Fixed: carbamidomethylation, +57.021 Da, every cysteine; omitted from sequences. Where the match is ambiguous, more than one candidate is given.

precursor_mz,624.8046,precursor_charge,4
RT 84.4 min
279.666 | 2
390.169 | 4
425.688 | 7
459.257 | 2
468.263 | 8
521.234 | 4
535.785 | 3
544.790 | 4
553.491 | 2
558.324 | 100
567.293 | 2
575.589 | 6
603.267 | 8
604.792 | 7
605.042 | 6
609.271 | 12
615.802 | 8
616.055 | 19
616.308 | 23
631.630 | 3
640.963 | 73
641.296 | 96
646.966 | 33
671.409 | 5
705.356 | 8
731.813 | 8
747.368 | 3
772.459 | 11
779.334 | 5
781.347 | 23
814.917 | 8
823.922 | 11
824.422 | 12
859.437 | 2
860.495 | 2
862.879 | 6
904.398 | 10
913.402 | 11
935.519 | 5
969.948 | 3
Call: HTPEGQEAPDRDEVYTIPNSLK (prob. 90%)
Monoisotopic mass: 2495.1928 Da | Precursor error: -1.4 ppm | Matched intensity: 57% | Bonds covered: 8 of 21 | Protein: Microfibrillar-associated protein 3-like (Mfap3l, Q9D3X9) | Location: 273-294 | Neutral mass: 2495.189 Da | Residues the ladder does not order: H1-Q6, P9-E13, P18-K22
Peaks accounted for: y_5++ (279.67) | b_7++ (390.17) | b_8++ (425.69) | y_8-H2O++ (459.26) | y_8++ (468.26) | b_14+++ (521.23) | y_5 (558.32) | b_15+++ (575.59) | b_16+++ (609.27) | y_16+++ (616.31) | b_17+++ (646.97) | y_6 (671.41) | b_13++ (731.81) | y_7 (772.46) | b_7 (779.33) | b_14++ (781.35) | y_14-H2O++ (814.92) | y_14++ (823.92) | y_14++ isotope (824.42) | y_15++ (859.44) | b_15++ (862.88) | b_16-H2O++ (904.40) | b_16++ (913.40) | y_8 (935.52) | b_17++ (969.95)

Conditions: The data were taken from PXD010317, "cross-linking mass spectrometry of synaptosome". Sample organism: Mus musculus. Recorded for this sample: run type: fraction series; strain: C57BL/6; material: hippocampus; extract: synaptosome fraction; treatment: DSSO cross-linking; fraction: SCX fraction 18. Proteolytic enzyme: trypsin. Fragmentation was carried out by CID, with LTQ Orbitrap Elite as the instrument.